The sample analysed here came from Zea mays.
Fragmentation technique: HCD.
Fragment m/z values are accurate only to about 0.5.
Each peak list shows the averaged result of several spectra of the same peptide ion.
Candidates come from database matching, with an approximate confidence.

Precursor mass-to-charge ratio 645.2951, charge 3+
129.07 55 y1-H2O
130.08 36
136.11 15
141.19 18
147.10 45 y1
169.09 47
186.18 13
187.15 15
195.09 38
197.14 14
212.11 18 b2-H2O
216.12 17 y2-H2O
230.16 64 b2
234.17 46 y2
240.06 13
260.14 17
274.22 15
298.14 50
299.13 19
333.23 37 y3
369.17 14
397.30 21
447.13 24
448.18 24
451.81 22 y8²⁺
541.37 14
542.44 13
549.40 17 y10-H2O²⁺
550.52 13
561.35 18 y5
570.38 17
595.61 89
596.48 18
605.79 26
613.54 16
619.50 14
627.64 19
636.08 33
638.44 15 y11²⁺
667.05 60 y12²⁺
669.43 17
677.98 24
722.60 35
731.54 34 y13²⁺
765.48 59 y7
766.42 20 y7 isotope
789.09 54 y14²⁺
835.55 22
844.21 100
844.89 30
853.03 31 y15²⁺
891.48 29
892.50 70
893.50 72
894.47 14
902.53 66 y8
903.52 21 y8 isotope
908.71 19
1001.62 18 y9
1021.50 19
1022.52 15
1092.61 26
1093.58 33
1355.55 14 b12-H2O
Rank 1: TQQDEGC(cam)NVHGFLDVSK (confidence 0.99)
PTMs: carbamidomethylation on C7 | Molecular formula: C80H124N24O30S | Explained intensity: 38%